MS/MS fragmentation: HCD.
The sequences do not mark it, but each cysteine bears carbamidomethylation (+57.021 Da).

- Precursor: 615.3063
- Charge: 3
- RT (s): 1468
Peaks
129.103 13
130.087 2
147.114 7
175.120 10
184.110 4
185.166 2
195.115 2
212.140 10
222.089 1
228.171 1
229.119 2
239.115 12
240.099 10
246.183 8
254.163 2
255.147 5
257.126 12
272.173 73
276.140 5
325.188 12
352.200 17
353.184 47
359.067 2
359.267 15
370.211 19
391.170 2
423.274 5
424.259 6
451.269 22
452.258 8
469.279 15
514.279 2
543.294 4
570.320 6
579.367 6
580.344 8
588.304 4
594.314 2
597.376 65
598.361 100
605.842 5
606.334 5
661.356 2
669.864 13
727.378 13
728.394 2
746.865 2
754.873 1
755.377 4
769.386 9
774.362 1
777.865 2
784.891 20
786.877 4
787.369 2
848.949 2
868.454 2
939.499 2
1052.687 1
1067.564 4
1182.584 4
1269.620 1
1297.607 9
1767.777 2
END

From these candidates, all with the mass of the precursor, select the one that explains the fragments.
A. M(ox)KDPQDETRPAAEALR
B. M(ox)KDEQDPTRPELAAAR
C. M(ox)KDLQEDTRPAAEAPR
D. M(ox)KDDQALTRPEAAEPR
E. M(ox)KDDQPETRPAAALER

D

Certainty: almost certain, 99%
Assigned peaks: y_1 = 175.120, y_2 = 272.173, y_5 = 543.294, y_7 = 769.386, y_10^2 = 570.320, y_11^2 = 605.842, y_12^2 = 669.864, y_13^2 = 727.378, y_14^2 = 784.891, y_15^2 = 848.949, b_2 = 276.140, b_3 = 391.170, b_14^2 = 786.877, y_2-18 = 254.163, y_2-17 = 255.147, y_12-17^2 = 661.356, b_2-64 = 212.140, b_14-18^2 = 777.865